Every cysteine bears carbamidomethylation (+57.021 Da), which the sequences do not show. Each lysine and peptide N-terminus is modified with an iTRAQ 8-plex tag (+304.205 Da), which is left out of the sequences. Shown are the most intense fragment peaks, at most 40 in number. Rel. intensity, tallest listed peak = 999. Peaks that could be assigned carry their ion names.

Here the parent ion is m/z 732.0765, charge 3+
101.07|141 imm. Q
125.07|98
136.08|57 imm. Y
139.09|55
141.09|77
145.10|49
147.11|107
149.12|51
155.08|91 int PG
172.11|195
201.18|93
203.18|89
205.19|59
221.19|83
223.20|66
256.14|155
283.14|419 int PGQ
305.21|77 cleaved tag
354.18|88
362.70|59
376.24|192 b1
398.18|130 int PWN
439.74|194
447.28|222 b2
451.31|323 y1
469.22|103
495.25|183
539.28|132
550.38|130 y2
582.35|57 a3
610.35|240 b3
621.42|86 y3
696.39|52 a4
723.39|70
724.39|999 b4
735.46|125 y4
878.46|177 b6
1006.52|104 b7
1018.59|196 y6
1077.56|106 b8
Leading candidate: AAYNPGQAVPWNAVK (secure)
Mods: only the fixed ones
Precursor error: -3.6 ppm
Matched intensity: 66%
Bond coverage: 12 of 14
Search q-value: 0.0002
Order not shown by the fragments: P5-G6, P10-W11

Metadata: Sampled organism(s): Capra hircus. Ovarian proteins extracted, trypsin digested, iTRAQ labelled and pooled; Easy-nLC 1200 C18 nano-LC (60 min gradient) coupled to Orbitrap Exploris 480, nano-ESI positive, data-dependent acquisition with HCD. Experimental condition: strain: Anhui white goat; material: ovary; itraq mix: prepubertal and pubertal ovaries. Enzymatic digestion was performed using trypsin.